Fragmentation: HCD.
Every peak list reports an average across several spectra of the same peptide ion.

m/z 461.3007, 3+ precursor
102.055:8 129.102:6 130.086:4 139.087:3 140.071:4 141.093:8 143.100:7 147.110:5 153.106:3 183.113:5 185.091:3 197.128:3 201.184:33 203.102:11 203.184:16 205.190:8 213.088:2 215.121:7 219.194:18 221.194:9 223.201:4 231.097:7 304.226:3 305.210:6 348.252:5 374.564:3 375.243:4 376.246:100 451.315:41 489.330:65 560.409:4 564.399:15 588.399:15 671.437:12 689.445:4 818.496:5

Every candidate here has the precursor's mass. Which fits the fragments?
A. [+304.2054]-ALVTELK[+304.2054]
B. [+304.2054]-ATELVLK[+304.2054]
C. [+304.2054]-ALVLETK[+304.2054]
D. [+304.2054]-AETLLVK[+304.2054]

A fits best. Looking at matched b and y ions, we get 6 for A, 4 for B, 4 for C and 2 for D.

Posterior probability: 99%
Ion assignments: y1+ (451.315); y2+ (564.399); b1+ (376.246); b2+ (489.330); b3+ (588.399); b4+ (689.445); b4-H2O+ (671.437); a1+ (348.252); internal-TE-CO (203.102); internal-TE-H2O (213.088); internal-TE (231.097); Imm-E (102.055); intact tag (305.210)